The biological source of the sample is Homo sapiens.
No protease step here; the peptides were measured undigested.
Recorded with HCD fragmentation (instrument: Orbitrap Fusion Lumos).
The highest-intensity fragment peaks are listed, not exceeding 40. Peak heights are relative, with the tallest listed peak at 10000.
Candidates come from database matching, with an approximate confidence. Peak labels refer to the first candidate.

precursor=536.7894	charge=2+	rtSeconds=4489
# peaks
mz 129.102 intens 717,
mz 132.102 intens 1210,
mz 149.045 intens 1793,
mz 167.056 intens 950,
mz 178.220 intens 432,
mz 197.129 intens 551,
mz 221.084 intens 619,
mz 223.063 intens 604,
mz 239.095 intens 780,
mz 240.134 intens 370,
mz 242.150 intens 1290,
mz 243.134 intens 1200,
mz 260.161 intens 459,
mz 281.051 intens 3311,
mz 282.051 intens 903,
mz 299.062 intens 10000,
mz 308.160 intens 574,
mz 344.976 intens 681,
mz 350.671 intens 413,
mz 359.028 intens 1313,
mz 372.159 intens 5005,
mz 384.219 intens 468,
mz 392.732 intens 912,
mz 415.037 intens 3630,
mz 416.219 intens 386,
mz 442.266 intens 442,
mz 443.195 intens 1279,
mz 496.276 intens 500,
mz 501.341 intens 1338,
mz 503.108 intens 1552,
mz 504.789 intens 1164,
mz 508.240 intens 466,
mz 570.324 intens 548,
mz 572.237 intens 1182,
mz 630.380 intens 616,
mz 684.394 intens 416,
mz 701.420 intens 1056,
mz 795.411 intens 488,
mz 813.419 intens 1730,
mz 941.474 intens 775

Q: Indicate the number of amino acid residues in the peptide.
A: 9 residues.

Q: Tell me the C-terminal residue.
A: Leucine or isoleucine (L/I)

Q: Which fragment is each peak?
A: [(132.102, "y1"), (260.161, "y2"), (501.341, "y4"), (630.380, "y5"), (701.420, "y6"), (372.159, "b3"), (443.195, "b4"), (572.237, "b5"), (350.671, "b6++"), (813.419, "b7"), (941.474, "b8"), (242.150, "y2-H2O"), (243.134, "y2-NH3"), (684.394, "y6-NH3"), (416.219, "y7-NH3++"), (308.160, "b3-CH4SO"), (508.240, "b5-CH4SO"), (795.411, "b7-H2O"), (197.129, "a2"), (504.789, "prec-CH4SO++"), (442.266, "int(AEKL)")]

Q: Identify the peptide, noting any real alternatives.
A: (pyro)-QLM(ox)AEKLQL, probability 0.99